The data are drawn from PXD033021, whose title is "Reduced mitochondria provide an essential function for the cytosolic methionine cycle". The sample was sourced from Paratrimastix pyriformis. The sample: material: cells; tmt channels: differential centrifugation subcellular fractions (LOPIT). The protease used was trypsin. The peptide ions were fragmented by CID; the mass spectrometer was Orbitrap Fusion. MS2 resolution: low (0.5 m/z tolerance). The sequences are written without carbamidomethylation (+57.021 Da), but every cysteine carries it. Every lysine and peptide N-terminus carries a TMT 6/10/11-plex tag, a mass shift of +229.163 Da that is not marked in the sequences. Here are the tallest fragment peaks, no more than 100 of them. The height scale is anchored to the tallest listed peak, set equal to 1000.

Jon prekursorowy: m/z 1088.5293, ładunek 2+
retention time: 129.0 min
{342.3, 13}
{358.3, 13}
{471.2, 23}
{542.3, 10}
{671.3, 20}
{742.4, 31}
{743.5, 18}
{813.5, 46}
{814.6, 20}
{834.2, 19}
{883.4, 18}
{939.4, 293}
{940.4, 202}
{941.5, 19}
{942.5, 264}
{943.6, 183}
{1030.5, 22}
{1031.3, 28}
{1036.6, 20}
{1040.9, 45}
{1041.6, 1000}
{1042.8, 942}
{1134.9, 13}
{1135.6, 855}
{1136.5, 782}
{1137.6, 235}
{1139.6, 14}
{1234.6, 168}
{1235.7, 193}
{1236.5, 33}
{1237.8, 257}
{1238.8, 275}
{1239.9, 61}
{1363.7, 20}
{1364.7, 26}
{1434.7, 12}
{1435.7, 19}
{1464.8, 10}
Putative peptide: QIAEAAEVPVPEDESEFS
Estimated confidence: secure, 99%
PTMs: only the fixed ones | Chemical formula: C92[13C]4H147N20[15N]O36 | Calculated monoisotopic mass: 2175.0422 Da | Precursor mass error: +0.8 ppm | Intensity explained: 54% | Bond coverage: 6 of 17 | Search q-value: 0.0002 | Neutral mass: 2175.044 Da | Order taken from the database: Q1-I2, A3-A5, P9-V10, P11-S18
Annotation: 1041.6 (b8), 1135.6 (y10), 939.4 (y8), 942.5 (b7), 1237.8 (b10), 940.4 (y8 iso1), 943.6 (b7 iso1), 1234.6 (y11), 813.5 (b6), 742.4 (b5), 471.2 (b2), 814.6 (b6 iso1), 743.5 (b5 iso1)